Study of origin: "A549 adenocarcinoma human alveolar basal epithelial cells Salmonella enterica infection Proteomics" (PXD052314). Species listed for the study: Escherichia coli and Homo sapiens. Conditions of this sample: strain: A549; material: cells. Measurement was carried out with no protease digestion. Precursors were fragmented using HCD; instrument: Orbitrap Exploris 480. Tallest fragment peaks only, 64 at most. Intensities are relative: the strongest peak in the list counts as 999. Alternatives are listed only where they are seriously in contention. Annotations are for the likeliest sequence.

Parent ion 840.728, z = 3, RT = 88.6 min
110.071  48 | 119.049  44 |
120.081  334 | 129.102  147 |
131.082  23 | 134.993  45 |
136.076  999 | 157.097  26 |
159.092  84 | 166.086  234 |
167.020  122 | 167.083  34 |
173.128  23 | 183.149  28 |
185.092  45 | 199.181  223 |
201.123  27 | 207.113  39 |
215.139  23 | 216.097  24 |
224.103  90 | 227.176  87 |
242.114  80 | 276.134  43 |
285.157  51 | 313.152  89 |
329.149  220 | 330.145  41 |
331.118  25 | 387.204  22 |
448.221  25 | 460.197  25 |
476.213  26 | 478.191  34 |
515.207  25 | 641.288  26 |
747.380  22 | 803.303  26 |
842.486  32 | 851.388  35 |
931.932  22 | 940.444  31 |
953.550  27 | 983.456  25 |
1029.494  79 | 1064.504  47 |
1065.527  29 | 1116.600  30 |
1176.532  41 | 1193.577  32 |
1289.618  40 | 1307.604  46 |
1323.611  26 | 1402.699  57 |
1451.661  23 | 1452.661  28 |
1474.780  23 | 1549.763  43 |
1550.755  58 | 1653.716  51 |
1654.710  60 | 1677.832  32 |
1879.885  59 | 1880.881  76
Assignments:
m/z 120.081: Imm-F
m/z 136.076: Imm-Y
m/z 157.097: int(PS-CO)
m/z 159.092: Imm-W
m/z 166.086: y1
m/z 167.083: int(PS-H2O)
m/z 185.092: int(PS)
m/z 199.181: a2
m/z 216.097: int(QS)
m/z 224.103: int(PSG-H2O)
m/z 227.176: b2
m/z 242.114: int(PSG)
m/z 276.134: int(FQ)
m/z 313.152: int(PSGA)
m/z 329.149: y2
m/z 387.204: b4
m/z 476.213: int(PSGAY)
m/z 478.191: int(FQSD)
m/z 641.288: y6
m/z 931.932: b16-NH3 2+
m/z 940.444: b16 2+
m/z 1029.494: b9
m/z 1289.618: b11
m/z 1402.699: b12
m/z 1549.763: b13
m/z 1550.755: b13 iso1
m/z 1677.832: b14
m/z 1879.885: b16
m/z 1880.881: b16 iso1
Peptide call: LICGWNEGRPYLFQSDPSGAYF
Assignment confidence: probable
Also possible: n/a
Modified residues: none
Theoretical neutral mass: 2519.1580 Da
Backbone bonds with an ion: 10 of 21
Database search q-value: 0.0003
Source protein: Proteasome subunit alpha type-2 (PSMA2, P25787)
Location: 135-156
Taxon: Homo sapiens